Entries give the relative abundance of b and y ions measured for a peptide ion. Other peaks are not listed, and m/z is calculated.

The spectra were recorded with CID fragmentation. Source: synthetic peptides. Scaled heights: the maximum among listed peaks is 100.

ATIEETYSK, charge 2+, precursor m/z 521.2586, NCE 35
173.092	13 b2
234.145	6 y2
286.176	2 b3
397.208	14 y3
415.219	12 b4
435.216	100 y7^2
485.740	11 y8^2
498.256	15 y4
544.261	4 b5
627.298	39 y5
645.309	4 b6
756.341	74 y6
808.372	3 b7
869.425	68 y7
895.404	3 b8
970.473	2 y8

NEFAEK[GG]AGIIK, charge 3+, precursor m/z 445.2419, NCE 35
147.113	5 y1
215.655	10 y4^2
244.093	21 b2
251.173	1 y5^2
260.197	8 y2
372.242	21 y6^2
373.281	7 y3
391.161	11 b3
417.193	13 b6^2
430.302	48 y4
436.764	11 y7^2
462.198	3 b4
472.282	19 y8^2
501.340	25 y5
537.764	7 b9^2
545.816	100 y9^2
591.241	9 b5
594.306	3 b10^2
610.338	16 y10^2
743.477	2 y6

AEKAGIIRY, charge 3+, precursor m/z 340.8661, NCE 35
165.095	1 b3^2
182.081	5 y1
201.087	17 b2
226.137	18 y3^2
282.679	8 y4^2
285.666	18 b6^2
311.190	2 y5^2
329.182	15 b3
338.182	2 y2
400.219	1 b4
410.756	100 y7^2
420.259	13 b8^2
451.266	81 y3
457.241	10 b5
475.277	55 y8^2
564.350	2 y4
570.325	14 b6
692.409	2 y6

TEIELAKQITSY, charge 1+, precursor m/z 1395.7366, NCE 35
473.224	7 b4
586.308	12 b5
611.304	7 y5
657.345	31 b6
739.398	33 y6
785.440	16 b7
810.436	17 y7
913.499	83 b8
923.520	18 y8
1026.583	100 b9
1052.562	5 y9
1127.631	36 b10
1165.646	14 y10
1214.663	55 b11

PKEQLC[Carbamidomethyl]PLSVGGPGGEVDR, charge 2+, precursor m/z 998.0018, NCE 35
355.198	2 b3
389.214	3 y3
422.201	1 y9^2
483.256	2 b4
518.257	1 y4
527.273	3 b9^2
575.278	2 y5
596.340	9 b5
620.320	2 y13^2
632.300	2 y6
633.829	2 b12^2
682.356	2 b13^2
729.353	9 y7
739.377	7 b15^2
756.371	30 b6
756.877	3 y15^2
786.374	15 y8
803.898	3 b16^2
820.907	2 y16^2
843.396	66 y9
853.424	2 b7
885.428	7 y17^2
910.946	4 b18^2
942.464	23 y10
949.475	10 y18^2
966.508	33 b8
1029.496	32 y11
1053.540	10 b9
1142.580	4 y12
1152.608	37 b10
1209.630	10 b11
1239.633	100 y13
1266.651	12 b12
1399.663	51 y14
1477.747	2 b15
1512.748	15 y15
1606.789	4 b16
1640.806	7 y16
1705.858	4 b17
1769.849	10 y17
1820.885	21 b18

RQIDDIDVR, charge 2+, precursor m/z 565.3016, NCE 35
175.119	6 y1
257.143	4 b4^2
274.187	69 y2
502.298	9 y4
513.278	11 b4
617.325	7 y5
628.305	16 b5
856.416	100 b7
955.484	5 b8
973.495	3 y8

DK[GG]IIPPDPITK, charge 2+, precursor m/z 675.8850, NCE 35
358.172	6 b2
384.219	1 y7^2
458.297	12 y4
471.256	20 b3
497.303	3 y9^2
584.340	72 b4
618.372	9 y10^2
767.430	100 y7
880.514	23 y8
893.473	6 b7
993.598	12 y9
1103.609	1 b9
1204.657	1 b10

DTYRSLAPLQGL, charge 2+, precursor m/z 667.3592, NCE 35
317.182	2 y3
509.272	2 b9^2
527.319	88 y5
536.246	3 b4
559.322	4 y10^2
573.301	23 b10^2
598.356	13 y6
601.812	12 b11^2
609.846	5 y11^2
623.278	3 b5
736.362	14 b6
798.472	2 y8
807.400	100 b7
954.573	1 y9
1017.536	5 b9
1145.595	2 b10

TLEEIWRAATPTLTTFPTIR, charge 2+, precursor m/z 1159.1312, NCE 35
473.224	5 b4
486.303	10 y4
633.372	5 y5
634.835	3 b11^2
659.872	3 y12^2
734.420	5 y6
773.441	5 y14^2
835.467	10 y7
866.481	5 y15^2
923.023	49 y16^2
928.489	21 b7
948.551	8 y8
987.544	100 y17^2
999.526	5 b8
1049.599	5 y9
1052.065	8 y18^2
1070.563	18 b9
1072.075	8 b19^2
1108.607	5 y19^2
1146.652	44 y10
1171.611	13 b10
1247.699	21 y11
1318.737	21 y12
1369.711	5 b12
1389.774	44 y13
1482.795	10 b13
1583.843	5 b14
1684.891	5 b15
1831.959	15 b16

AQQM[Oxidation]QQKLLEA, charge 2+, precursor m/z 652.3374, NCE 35
200.103	1 b2
219.098	5 y2
328.162	2 b3
332.182	5 y3
430.208	2 b7^2
445.266	5 y4
475.197	4 b4
486.750	23 b8^2
543.292	65 b9^2
552.790	7 y9^2
573.361	9 y5
603.255	5 b5
607.814	100 b10^2
616.819	5 y10^2
701.419	3 y6
731.314	19 b6
829.478	3 y7
859.409	8 b7
972.493	17 b8
976.513	2 y8
1085.577	51 b9
1104.572	3 y9

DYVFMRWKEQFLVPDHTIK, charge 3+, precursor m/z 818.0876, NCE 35
260.197	2 y2
279.098	17 b2
355.695	1 y6^2
361.245	3 y3
378.166	11 b3
405.229	3 y7^2
406.692	2 b6^2
461.771	2 y8^2
498.303	26 y4
499.731	11 b7^2
525.234	8 b4
535.306	1 y9^2
563.779	7 b8^2
599.335	3 y10^2
613.330	5 y5
628.300	13 b9^2
656.275	6 b5
663.856	4 y11^2
692.329	40 b10^2
710.383	100 y6
727.904	7 y12^2
765.864	11 b11^2
809.452	74 y7
812.376	5 b6
822.406	3 b12^2
871.940	59 b13^2
898.994	10 y14^2
922.536	30 y8
964.514	10 y15^2
977.980	45 b15^2
998.455	14 b7
1038.048	32 y16^2
1046.509	9 b16^2
1069.604	17 y9
1087.583	21 y17^2
1097.033	17 b17^2
1126.550	16 b8
1153.575	18 b18^2
1197.663	4 y10
1255.593	6 b9
1326.705	4 y11

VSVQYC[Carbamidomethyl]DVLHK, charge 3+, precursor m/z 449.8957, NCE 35
187.108	7 b2
248.666	1 y4^2
397.256	2 y3
414.235	2 b4
467.726	7 y7^2
531.755	16 y8^2
581.290	100 y9^2
611.351	2 y5
624.806	100 y10^2
771.382	1 y6
934.445	3 y7